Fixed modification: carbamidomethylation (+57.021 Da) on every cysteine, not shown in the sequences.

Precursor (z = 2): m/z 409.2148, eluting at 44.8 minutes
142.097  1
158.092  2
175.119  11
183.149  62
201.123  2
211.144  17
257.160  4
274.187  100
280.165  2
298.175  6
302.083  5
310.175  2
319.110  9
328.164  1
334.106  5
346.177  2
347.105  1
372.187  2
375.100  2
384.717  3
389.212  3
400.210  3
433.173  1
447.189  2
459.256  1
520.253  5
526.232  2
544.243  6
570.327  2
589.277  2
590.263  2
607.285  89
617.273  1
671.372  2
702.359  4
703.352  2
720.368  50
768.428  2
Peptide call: PLSMDVR (prob. 99%)
Modified residues: none
Precursor error: -1.6 ppm
Share of listed intensity explained: 91%
Precursor neutral mass: 816.415 Da
Order not fixed by the main ion series: none
Annotation: y1 at 175.119, y2 at 274.187, y3 at 389.212, y4 at 520.253, y5 at 607.285, y6 at 720.368, b2 at 211.144, b3 at 298.175, b5 at 544.243, y1-NH3 at 158.092, y2-NH3 at 257.160, y3-NH3 at 372.187, y5-H2O at 589.277, y5-NH3 at 590.263, y6-H2O at 702.359, b3-H2O at 280.165, b5-H2O at 526.232, a2 at 183.149, parent-H2O++ at 400.210, int. LS at 201.123, int. SMD at 334.106, int. SMDV at 433.173, int. LSMD at 447.189

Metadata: This one is from Homo sapiens. Dissociation method: HCD.